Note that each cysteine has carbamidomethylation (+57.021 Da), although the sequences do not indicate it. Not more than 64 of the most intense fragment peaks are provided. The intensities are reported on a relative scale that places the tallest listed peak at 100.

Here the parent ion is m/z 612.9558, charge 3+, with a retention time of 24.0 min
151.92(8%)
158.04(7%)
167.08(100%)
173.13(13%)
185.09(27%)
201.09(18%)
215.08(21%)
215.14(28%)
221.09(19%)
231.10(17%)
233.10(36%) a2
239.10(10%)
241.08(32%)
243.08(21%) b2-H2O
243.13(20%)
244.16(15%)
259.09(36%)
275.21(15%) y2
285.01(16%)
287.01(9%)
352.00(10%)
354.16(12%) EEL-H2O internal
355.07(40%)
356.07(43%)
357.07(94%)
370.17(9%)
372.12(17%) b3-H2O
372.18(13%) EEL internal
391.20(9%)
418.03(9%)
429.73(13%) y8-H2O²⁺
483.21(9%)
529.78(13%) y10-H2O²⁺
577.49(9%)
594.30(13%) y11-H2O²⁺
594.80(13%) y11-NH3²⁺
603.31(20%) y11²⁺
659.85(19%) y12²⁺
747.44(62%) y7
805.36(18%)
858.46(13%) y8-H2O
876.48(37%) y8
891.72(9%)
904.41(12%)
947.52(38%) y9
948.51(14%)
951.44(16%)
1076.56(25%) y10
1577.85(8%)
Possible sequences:
- EMEELEEAEGTSNLKK, probability 90%
Molecular formula: C75H125N19O32S | Calculated mass: 1835.8459 Da | Intensity explained: 35% | Cleavages seen: 7 of 15 | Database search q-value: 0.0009 | Precursor neutral mass: 1835.846 Da | Stretches of unproven order: E1-E4, G10-L14

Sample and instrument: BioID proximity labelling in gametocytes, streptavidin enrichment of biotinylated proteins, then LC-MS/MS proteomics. Sample details: organism: Plasmodium falciparum. Digested with trypsin. Method used for fragmentation: HCD.